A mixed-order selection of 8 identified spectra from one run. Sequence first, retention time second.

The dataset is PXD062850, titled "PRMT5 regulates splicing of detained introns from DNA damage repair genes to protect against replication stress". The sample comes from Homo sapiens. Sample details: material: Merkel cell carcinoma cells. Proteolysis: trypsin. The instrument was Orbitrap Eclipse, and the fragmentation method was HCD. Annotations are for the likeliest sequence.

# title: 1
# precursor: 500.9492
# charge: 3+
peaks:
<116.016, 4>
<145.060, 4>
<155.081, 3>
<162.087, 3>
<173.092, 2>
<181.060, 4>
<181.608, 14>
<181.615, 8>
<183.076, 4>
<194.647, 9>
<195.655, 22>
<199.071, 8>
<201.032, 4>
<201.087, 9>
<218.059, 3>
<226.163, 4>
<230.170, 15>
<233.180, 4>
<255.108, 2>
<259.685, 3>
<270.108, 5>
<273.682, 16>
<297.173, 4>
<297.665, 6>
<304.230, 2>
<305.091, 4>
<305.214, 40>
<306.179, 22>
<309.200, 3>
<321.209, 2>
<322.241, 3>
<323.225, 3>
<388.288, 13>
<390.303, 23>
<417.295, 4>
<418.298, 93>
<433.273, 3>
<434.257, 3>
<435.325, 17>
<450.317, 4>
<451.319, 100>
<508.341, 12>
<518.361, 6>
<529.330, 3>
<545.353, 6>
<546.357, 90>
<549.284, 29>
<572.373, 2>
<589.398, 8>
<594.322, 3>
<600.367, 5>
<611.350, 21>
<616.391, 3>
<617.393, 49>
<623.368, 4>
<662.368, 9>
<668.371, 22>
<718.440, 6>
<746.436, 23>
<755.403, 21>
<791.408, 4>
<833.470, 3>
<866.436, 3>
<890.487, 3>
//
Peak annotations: [(145.060, "int. SG"), (173.092, "int. AE-CO"), (183.076, "int. AE-H2O"), (201.087, "int. AE"), (218.059, "int. GC(cam)"), (226.163, "y1^2"), (297.665, "y2-NH3^2"), (305.091, "int. SGC(cam)"), (305.214, "cleaved tag"), (306.179, "y2^2"), (390.303, "a1"), (418.298, "b1"), (451.319, "y1"), (518.361, "a2"), (529.330, "b2-NH3"), (546.357, "b2"), (589.398, "a3"), (594.322, "y2-NH3"), (600.367, "b3-NH3"), (611.350, "y2"), (617.393, "b3"), (668.371, "y3"), (718.440, "a4"), (746.436, "b4"), (755.403, "y4"), (833.470, "b5"), (866.436, "y5-H2O"), (890.487, "b6")]
Potential peptides:
#1 (tmtpro)-IQAESGC(cam)K(tmtpro) (confidence 99%)
Retention time: 13.5 min

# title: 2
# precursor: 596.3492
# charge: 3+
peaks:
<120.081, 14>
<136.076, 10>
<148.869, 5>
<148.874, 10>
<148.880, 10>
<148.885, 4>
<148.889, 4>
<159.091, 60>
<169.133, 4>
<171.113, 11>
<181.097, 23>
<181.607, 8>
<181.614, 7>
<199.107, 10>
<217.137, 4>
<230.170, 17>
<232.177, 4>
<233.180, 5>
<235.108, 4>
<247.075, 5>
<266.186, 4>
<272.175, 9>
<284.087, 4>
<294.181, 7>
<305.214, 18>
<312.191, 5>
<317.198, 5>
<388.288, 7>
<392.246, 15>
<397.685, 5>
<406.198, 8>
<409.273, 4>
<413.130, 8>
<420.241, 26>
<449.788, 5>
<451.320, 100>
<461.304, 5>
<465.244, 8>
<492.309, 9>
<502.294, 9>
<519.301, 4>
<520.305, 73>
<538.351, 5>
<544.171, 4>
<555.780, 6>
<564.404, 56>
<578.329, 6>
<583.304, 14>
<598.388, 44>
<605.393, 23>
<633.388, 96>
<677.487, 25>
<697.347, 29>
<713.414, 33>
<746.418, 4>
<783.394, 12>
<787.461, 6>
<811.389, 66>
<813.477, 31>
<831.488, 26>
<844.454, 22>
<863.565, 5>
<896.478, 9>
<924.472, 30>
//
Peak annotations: [(136.076, "immonium Y"), (159.091, "immonium W"), (305.214, "cleaved tag"), (392.246, "a1"), (420.241, "b1"), (451.320, "y1"), (564.404, "y2"), (583.304, "b2"), (677.487, "y3"), (697.347, "b3"), (783.394, "a4"), (811.389, "b4"), (863.565, "y4"), (896.478, "a5"), (924.472, "b5")]
Potential peptides:
#1 (tmtpro)-DYNNLWIIK(tmtpro) (confidence 99%)
Retention time: 57.9 min

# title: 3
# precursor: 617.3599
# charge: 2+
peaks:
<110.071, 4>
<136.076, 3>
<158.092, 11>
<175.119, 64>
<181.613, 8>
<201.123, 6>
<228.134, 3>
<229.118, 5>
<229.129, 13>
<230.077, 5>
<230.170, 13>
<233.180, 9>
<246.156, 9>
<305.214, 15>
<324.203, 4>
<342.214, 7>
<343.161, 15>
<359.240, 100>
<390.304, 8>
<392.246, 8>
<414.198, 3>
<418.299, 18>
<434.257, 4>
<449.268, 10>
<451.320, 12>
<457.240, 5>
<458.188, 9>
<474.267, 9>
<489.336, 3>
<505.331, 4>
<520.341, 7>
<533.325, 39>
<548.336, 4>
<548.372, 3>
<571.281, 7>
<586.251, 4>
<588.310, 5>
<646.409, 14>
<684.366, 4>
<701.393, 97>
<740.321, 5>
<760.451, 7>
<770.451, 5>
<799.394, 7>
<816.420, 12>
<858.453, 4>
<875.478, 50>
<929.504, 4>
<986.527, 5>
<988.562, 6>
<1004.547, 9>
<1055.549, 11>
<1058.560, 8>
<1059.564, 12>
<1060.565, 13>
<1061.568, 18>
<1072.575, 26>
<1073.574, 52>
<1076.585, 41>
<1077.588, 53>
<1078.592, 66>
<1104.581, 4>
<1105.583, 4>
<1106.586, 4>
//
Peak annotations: [(158.092, "y1-NH3"), (175.119, "y1"), (201.123, "int. DL-CO"), (228.134, "int. LN"), (229.118, "int. DL"), (229.129, "y2-NH3"), (230.077, "int. ND"), (246.156, "y2"), (305.214, "cleaved tag"), (342.214, "y3-NH3"), (343.161, "int. DLN"), (359.240, "y3"), (390.304, "a1"), (414.198, "int. NDLA"), (418.299, "b1"), (457.240, "y4-NH3"), (458.188, "int. DLND"), (474.267, "y4"), (505.331, "a2"), (533.325, "b2"), (571.281, "y5-NH3"), (588.310, "y5"), (646.409, "b3"), (684.366, "y6-NH3"), (701.393, "y6"), (760.451, "b4"), (799.394, "y7-NH3"), (816.420, "y7"), (858.453, "b5-NH3"), (875.478, "b5"), (988.562, "b6")]
Potential peptides:
#1 (tmtpro)-LDLNDLAR (confidence 99%)
Retention time: 38.2 min

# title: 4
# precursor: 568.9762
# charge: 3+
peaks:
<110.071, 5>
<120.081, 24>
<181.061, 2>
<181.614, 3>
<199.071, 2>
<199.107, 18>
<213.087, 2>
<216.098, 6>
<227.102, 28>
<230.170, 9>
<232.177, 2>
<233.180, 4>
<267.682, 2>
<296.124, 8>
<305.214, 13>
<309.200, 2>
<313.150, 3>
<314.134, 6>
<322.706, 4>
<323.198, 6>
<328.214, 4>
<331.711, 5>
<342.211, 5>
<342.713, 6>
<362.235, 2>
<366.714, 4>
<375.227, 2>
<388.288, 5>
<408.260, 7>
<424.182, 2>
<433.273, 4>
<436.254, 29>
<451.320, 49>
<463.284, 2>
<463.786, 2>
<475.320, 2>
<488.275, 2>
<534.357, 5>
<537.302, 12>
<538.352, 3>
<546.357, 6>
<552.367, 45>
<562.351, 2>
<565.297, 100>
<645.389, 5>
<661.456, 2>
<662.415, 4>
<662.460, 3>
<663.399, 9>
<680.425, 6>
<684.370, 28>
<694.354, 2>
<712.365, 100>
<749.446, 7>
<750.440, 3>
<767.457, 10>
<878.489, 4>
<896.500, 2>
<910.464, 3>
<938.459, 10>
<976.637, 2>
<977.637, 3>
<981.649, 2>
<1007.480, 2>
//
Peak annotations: [(120.081, "immonium F"), (199.107, "int. PE-CO"), (216.098, "int. SQ"), (227.102, "int. PE"), (267.682, "y2-H2O^2"), (296.124, "int. PES-H2O"), (305.214, "cleaved tag"), (314.134, "int. PES"), (331.711, "y3-H2O^2"), (375.227, "y4-H2O^2"), (408.260, "a1"), (436.254, "b1"), (451.320, "y1"), (488.275, "y6-H2O^2"), (534.357, "y2-H2O"), (537.302, "a2"), (552.367, "y2"), (565.297, "b2"), (662.415, "y3-H2O"), (663.399, "y3-NH3"), (680.425, "y3"), (684.370, "a3"), (694.354, "b3-H2O"), (712.365, "b3"), (749.446, "y4-H2O"), (767.457, "y4"), (878.489, "y5-H2O"), (896.500, "y5"), (910.464, "a5"), (938.459, "b5"), (1007.480, "b6-H2O")]
Potential peptides:
#1 (tmtpro)-MEFPESQTK(tmtpro) (confidence 99%)
Retention time: 27.1 min

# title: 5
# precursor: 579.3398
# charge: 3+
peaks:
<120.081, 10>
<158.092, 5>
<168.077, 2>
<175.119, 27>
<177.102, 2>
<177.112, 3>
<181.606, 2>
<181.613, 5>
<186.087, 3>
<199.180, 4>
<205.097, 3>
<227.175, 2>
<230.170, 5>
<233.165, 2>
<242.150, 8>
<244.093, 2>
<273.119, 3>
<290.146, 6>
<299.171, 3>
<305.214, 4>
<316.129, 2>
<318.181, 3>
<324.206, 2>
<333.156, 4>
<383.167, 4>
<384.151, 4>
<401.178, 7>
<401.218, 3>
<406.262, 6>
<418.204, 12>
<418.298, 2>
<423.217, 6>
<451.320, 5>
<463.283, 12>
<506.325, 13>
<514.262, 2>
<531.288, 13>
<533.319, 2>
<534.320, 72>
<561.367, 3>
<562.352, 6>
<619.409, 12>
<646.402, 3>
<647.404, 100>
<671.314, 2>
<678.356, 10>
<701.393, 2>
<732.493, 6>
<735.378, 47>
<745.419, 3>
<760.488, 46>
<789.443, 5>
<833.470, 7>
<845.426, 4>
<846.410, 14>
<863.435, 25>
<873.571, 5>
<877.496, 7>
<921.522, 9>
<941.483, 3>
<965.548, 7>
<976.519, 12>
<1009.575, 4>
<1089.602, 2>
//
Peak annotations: [(120.081, "immonium F"), (158.092, "y1-NH3"), (175.119, "y1"), (177.102, "int. GF-CO"), (186.087, "int. QG"), (199.180, "int. LL-CO"), (205.097, "int. GF"), (227.175, "int. LL"), (242.150, "int. LQ"), (244.093, "int. QD"), (273.119, "y2-NH3"), (290.146, "y2"), (299.171, "int. LQG"), (305.214, "cleaved tag"), (318.181, "int. GFI"), (333.156, "int. QGF"), (401.178, "y3-NH3"), (406.262, "b1"), (418.204, "y3"), (423.217, "y7-H2O^2"), (463.283, "b2"), (506.325, "a3"), (514.262, "y4-NH3"), (531.288, "y4"), (534.320, "b3"), (619.409, "a4"), (647.404, "b4"), (678.356, "y5"), (732.493, "a5"), (735.378, "y6"), (760.488, "b5"), (845.426, "y7-H2O"), (846.410, "y7-NH3"), (863.435, "y7"), (873.571, "b6"), (976.519, "y8"), (1089.602, "y9")]
Potential peptides:
#1 (tmtpro)-TGALLLQGFIQDR (confidence 99%)
Retention time: 63.7 min

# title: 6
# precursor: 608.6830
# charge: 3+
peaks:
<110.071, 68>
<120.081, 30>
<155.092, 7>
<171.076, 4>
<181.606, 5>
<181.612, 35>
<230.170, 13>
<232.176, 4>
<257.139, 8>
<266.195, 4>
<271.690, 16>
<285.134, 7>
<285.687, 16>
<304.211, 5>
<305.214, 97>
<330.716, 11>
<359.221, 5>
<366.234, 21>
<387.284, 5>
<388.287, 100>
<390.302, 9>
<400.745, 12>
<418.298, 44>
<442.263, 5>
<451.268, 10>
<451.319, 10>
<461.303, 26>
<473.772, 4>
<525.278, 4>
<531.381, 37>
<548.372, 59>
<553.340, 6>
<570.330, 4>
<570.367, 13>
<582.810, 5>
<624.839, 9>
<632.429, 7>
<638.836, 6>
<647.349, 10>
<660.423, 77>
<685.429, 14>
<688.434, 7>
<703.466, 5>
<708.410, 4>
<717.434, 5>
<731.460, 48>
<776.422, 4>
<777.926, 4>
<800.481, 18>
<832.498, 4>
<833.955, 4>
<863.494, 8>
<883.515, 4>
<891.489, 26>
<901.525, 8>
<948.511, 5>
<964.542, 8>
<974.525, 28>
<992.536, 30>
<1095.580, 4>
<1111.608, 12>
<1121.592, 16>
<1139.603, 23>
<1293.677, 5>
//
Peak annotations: [(110.071, "immonium H"), (120.081, "immonium F"), (257.139, "int. FH-CO"), (285.134, "int. FH"), (305.214, "cleaved tag"), (390.302, "a1"), (418.298, "b1"), (531.381, "b2"), (548.372, "y2"), (570.367, "int. HK(tmtpro)"), (582.810, "y7^2"), (632.429, "a3"), (638.836, "b8^2"), (660.423, "b3"), (685.429, "y3"), (703.466, "a4"), (717.434, "int. FHK(tmtpro)"), (731.460, "b4"), (832.498, "y4"), (863.494, "a5"), (891.489, "b5"), (964.542, "a6"), (974.525, "b6-H2O"), (992.536, "b6"), (1111.608, "a7"), (1121.592, "b7-H2O"), (1139.603, "b7")]
Potential peptides:
#1 (tmtpro)-LLEAC(cam)TFHK(tmtpro)P (confidence 99%)
Retention time: 37.2 min

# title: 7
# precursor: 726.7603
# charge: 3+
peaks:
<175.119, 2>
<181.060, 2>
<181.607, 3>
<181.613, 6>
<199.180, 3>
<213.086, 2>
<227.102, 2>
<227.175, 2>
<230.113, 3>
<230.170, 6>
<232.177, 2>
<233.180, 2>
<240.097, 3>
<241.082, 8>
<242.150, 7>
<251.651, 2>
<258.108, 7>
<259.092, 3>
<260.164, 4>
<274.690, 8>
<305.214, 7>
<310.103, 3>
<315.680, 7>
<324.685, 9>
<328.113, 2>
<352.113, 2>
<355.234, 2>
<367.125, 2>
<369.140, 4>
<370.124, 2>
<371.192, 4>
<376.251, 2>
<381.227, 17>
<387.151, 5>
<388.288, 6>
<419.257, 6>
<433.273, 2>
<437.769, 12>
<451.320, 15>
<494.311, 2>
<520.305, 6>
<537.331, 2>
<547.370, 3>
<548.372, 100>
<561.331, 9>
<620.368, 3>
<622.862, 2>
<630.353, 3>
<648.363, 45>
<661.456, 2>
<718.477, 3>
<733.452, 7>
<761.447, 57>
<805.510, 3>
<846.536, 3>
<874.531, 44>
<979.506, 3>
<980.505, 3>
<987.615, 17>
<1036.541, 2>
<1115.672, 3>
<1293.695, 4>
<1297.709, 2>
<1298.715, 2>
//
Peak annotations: [(199.180, "int. II-CO"), (227.175, "int. II"), (230.113, "int. TQ"), (240.097, "int. QE-H2O"), (241.082, "int. EE-H2O"), (242.150, "int. QI"), (258.108, "int. QE"), (259.092, "int. EE"), (274.690, "y2^2"), (305.214, "cleaved tag"), (355.234, "int. QII"), (369.140, "int. QEE-H2O"), (371.192, "int. IQE"), (387.151, "int. QEE"), (419.257, "b1"), (451.320, "y1"), (520.305, "b2"), (548.372, "y2"), (620.368, "a3"), (630.353, "b3-H2O"), (648.363, "b3"), (661.456, "y3"), (718.477, "y4"), (733.452, "a4"), (761.447, "b4"), (805.510, "y5"), (846.536, "a5"), (874.531, "b5"), (987.615, "b6"), (1115.672, "b7")]
Potential peptides:
#1 (tmtpro)-NTQIIIQEESGIPK(tmtpro) (confidence 99%)
Retention time: 40.0 min

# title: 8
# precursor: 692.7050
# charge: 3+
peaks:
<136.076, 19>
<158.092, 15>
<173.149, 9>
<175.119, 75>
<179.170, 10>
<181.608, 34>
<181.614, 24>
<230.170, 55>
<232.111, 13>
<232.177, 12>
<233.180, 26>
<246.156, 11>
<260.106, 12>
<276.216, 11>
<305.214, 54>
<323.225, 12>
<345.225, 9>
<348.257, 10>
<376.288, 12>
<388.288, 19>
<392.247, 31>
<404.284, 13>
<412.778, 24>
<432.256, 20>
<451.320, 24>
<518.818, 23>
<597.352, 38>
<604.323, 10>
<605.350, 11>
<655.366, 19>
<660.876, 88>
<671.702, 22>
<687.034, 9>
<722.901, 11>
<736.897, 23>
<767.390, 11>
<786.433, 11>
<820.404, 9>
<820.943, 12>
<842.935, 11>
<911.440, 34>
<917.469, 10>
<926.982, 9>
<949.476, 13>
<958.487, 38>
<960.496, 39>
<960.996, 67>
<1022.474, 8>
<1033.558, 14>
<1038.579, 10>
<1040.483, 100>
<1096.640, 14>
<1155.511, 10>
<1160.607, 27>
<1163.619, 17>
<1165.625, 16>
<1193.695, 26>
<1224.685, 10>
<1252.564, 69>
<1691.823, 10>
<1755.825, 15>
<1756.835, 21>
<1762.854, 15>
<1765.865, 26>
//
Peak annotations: [(136.076, "immonium Y"), (158.092, "y1-NH3"), (175.119, "y1"), (246.156, "y2"), (305.214, "cleaved tag"), (345.225, "y3"), (392.247, "b1"), (412.778, "b2^2"), (518.818, "b4^2"), (604.323, "y5"), (655.366, "b7^2"), (687.034, "parent-NH3^3"), (736.897, "b8^2"), (767.390, "y6"), (786.433, "b9^2"), (842.935, "y12^2"), (911.440, "y8"), (1022.474, "y9-H2O"), (1040.483, "y9"), (1155.511, "y10"), (1252.564, "y11")]
Potential peptides:
#1 (tmtpro)-SK(tmtpro)PDEGSYVC(cam)VAR (confidence 99%)
Retention time: 16.3 min